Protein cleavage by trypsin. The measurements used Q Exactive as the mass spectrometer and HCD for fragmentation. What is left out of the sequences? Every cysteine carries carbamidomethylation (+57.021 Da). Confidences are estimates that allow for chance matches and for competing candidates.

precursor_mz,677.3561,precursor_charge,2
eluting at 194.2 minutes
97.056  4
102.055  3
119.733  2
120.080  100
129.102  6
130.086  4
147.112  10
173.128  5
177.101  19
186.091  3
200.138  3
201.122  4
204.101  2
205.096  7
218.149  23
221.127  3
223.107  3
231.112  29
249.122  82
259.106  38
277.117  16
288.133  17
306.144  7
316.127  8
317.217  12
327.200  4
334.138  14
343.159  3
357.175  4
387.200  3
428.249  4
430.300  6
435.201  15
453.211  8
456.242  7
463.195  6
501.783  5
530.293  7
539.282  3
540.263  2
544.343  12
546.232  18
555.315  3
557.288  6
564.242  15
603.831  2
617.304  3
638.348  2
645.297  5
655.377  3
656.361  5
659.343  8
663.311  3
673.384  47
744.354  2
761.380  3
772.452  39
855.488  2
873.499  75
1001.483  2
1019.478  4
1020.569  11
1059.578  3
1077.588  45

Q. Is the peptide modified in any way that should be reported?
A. No.

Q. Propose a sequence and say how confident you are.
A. EFGFTVENLVAK [99%]

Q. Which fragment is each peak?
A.
102.055,a1
120.080,F immonium
129.102,y1-H2O
130.086,y1-NH3
147.112,y1
177.101,int FG-CO
200.138,y2-H2O
201.122,y2-NH3
205.096,int FG
218.149,y2
249.122,a2
259.106,b2-H2O
277.117,b2
306.144,a3
316.127,b3-H2O
317.217,y3
327.200,int NLV
334.138,b3
343.159,int VEN
357.175,int ENL
428.249,y8-H2O 2+
430.300,y4
453.211,int FGFT
456.242,int VENL
463.195,b4-H2O
501.783,y9-H2O 2+
530.293,y10-H2O 2+
544.343,y5
564.242,b5-H2O
603.831,y11-H2O 2+
655.377,y6-H2O
656.361,y6-NH3
663.311,b6-H2O
673.384,y6
772.452,y7
855.488,y8-H2O
873.499,y8
1019.478,b9-H2O
1020.569,y9
1059.578,y10-H2O
1077.588,y10

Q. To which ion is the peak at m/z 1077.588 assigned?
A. The annotation at m/z 1077.588 is y10, which stands for the last 10 residues (GFTVENLVAK), charge 1+.

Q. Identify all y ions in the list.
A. y1, y2, y3, y4, y5, y6, y7, y8, y9 and y10.

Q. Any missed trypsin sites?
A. Zero.